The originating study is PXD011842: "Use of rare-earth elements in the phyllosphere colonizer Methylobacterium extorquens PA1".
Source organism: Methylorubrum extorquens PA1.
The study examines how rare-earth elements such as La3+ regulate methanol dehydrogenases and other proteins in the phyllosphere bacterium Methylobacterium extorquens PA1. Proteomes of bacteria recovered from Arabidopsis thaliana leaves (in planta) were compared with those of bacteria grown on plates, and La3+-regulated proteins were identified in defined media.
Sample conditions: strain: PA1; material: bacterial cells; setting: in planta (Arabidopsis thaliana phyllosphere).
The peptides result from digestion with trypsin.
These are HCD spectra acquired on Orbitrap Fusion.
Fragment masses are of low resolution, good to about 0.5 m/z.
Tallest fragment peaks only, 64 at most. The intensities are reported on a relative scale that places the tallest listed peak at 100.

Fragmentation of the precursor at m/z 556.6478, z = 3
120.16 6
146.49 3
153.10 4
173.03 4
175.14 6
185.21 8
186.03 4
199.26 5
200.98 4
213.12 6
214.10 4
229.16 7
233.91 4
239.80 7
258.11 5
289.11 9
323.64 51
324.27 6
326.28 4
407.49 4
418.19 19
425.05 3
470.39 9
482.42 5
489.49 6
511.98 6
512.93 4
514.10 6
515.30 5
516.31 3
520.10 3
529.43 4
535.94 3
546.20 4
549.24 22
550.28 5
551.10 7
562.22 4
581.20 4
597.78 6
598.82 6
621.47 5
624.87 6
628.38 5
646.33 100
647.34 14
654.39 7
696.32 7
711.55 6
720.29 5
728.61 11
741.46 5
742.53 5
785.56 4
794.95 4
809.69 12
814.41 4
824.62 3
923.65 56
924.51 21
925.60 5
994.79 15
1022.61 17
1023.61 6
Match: VLLRVDLNVPMEGGR (99%)
PTMs: none; Elemental formula: C72H126N22O21S; Precursor mass error: +1.6 ppm; Share of listed intensity explained: 62%; Observed mass: 1666.922 Da
Labelled peaks: 175.14 (y1), 185.21 (a2), 213.12 (b2), 289.11 (y3), 323.64 (y6++), 326.28 (b3), 418.19 (y4), 482.42 (b4), 511.98 (b9++), 549.24 (y5), 550.28 (y5 isotope), 646.33 (y6), 647.34 (y6 isotope), 728.61 (y13++), 809.69 (b7), 923.65 (b8), 924.51 (b8 isotope), 1022.61 (b9), 1023.61 (b9 isotope)